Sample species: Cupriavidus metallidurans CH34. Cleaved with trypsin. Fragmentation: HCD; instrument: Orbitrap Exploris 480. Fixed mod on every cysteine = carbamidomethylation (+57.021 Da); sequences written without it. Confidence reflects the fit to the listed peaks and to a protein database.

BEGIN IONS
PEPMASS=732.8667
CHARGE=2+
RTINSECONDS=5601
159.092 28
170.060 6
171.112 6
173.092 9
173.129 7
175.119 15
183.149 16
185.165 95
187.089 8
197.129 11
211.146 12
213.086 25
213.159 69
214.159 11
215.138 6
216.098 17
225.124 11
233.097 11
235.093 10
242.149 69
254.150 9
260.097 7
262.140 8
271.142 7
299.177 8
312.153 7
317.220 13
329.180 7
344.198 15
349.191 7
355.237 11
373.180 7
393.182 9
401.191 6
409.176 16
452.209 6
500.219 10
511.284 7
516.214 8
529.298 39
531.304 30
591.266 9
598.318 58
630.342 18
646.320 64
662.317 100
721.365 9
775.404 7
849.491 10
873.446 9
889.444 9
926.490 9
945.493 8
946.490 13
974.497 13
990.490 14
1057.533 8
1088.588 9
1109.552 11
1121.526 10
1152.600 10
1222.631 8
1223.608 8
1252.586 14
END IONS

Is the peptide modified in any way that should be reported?
Yes, namely oxidation on M11.

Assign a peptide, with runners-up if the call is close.
LVMMTNIPGVM[Oxidation]DK, confident, 98%

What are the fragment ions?
- 262.140: y2 +DK
- 409.176: y3 +M[Oxidation]
- 662.317: y6 +PGV
- 775.404: y7 +I
- 889.444: y8 +N
- 990.490: y9 +T
- 1121.526: y10 +M
- 1252.586: y11 +M
- 213.159: b2 +LV
- 344.198: b3 +M
- 598.318: y6-CH4SO
- 926.490: y9-CH4SO
- 1057.533: y10-CH4SO
- 185.165: a2
- 254.150: PGV internal
- 329.180: TNI internal
- 516.214: PGVM[Oxidation]D internal

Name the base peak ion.
m/z 662.317 is y6: the last 6 residues (PGVMDK), charge 1+.